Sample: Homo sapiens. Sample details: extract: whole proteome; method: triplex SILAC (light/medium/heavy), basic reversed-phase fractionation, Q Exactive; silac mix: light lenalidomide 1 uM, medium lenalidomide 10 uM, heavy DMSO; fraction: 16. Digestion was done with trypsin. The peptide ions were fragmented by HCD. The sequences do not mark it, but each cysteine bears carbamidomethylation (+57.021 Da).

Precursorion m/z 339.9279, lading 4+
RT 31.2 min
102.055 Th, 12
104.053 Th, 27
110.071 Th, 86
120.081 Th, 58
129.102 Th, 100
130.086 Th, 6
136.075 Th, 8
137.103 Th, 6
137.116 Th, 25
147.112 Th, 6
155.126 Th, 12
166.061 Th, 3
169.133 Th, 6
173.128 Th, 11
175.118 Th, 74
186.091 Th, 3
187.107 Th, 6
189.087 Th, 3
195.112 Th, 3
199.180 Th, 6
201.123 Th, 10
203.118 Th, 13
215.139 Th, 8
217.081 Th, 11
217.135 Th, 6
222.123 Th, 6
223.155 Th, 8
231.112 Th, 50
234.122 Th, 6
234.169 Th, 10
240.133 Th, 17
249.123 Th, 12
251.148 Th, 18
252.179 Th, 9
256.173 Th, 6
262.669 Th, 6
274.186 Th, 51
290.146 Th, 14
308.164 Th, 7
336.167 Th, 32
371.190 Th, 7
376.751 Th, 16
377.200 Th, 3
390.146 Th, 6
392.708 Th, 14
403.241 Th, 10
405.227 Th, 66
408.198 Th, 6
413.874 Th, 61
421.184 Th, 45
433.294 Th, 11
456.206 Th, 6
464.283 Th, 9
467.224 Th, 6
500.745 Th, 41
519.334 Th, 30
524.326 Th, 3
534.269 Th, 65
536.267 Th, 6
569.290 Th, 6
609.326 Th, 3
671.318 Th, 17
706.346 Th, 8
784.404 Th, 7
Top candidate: VEKSELHLMDR
Conf.: confident
Alternatives: none
Modified residues: none
Elemental formula: C57H97N17O19S
Theoretical neutral mass: 1355.6867 Da
Share of listed intensity explained: 36%
Bonds covered: 7 of 10
Neutral mass: 1355.682 Da
Order not shown by the fragments: V1-K3, S4-E5
Marked peaks:
102.055 Th, 12 E immonium
104.053 Th, 27 M immonium
110.071 Th, 86 H immonium
120.081 Th, 58 ?
129.102 Th, 100 ?
130.086 Th, 6 ?
136.075 Th, 8 ?
137.103 Th, 6 ?
137.116 Th, 25 ?
147.112 Th, 6 ?
155.126 Th, 12 ?
166.061 Th, 3 ?
169.133 Th, 6 ?
173.128 Th, 11 ?
175.118 Th, 74 y1
186.091 Th, 3 ?
187.107 Th, 6 ?
189.087 Th, 3 ?
195.112 Th, 3 ?
199.180 Th, 6 ?
201.123 Th, 10 a2
203.118 Th, 13 ?
215.139 Th, 8 ?
217.081 Th, 11 ?
217.135 Th, 6 ?
222.123 Th, 6 ?
223.155 Th, 8 ?
231.112 Th, 50 ?
234.122 Th, 6 ?
234.169 Th, 10 ?
240.133 Th, 17 ?
249.123 Th, 12 ?
251.148 Th, 18 ?
252.179 Th, 9 ?
256.173 Th, 6 ?
262.669 Th, 6 ?
274.186 Th, 51 ?
290.146 Th, 14 y2
308.164 Th, 7 ?
336.167 Th, 32 y5 2+
371.190 Th, 7 ?
376.751 Th, 16 ?
377.200 Th, 3 ?
390.146 Th, 6 ?
392.708 Th, 14 y6 2+
403.241 Th, 10 ?
405.227 Th, 66 ?
408.198 Th, 6 ?
413.874 Th, 61 ?
421.184 Th, 45 y3
433.294 Th, 11 ?
456.206 Th, 6 ?
464.283 Th, 9 ?
467.224 Th, 6 int SELH
500.745 Th, 41 y8 2+
519.334 Th, 30 ?
524.326 Th, 3 ?
534.269 Th, 65 y4
536.267 Th, 6 ?
569.290 Th, 6 ?
609.326 Th, 3 ?
671.318 Th, 17 ?
706.346 Th, 8 ?
784.404 Th, 7 y6